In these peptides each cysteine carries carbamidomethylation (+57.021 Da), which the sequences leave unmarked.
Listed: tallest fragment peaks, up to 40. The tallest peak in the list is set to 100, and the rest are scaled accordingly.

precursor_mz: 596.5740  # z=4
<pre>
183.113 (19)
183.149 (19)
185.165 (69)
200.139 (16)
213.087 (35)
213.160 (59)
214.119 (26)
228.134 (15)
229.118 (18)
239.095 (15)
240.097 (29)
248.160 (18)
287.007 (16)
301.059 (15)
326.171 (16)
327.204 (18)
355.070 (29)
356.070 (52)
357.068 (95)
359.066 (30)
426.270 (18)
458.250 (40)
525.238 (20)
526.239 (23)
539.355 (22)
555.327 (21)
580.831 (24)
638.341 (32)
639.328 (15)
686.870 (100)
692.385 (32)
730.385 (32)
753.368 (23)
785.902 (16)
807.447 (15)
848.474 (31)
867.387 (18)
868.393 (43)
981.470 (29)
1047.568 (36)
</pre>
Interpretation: VLVNIEQQSPDIAQGVHGHLTK
Probability correct: 99%
PTMs: none | Matched intensity: 58% | Bond coverage: 12 of 21 | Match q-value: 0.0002 | Precursor neutral mass: 2382.267 Da | Residues whose order the peaks leave open: V1-L2, V3-N4, E6-Q8, A13-Q14, G15-V16, G18-L20, T21-K22
Peak identities:
  185.165 a2
  200.139 internal NI-CO
  213.087 internal PD
  213.160 b2
  214.119 internal VN
  228.134 internal NI
  229.118 internal DI
  248.160 y2
  326.171 internal PDI
  327.204 internal LVN
  426.270 b4
  458.250 y13³⁺
  539.355 b5
  555.327 y5
  580.831 y11²⁺
  638.341 y12²⁺
  686.870 y13²⁺
  692.385 y6
  730.385 y14²⁺
  785.902 y15-NH3²⁺
  848.474 y8
  1047.568 y10

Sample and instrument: Species sampled: Nicotiana benthamiana. Recorded for this sample: material: leaf; treatment: biotin labelling; time: 2 h; extract: streptavidin enrichment of biotinylated proteins. Enzymatic digestion was performed using trypsin. Spectra were acquired by HCD fragmentation; the instrument was Q Exactive.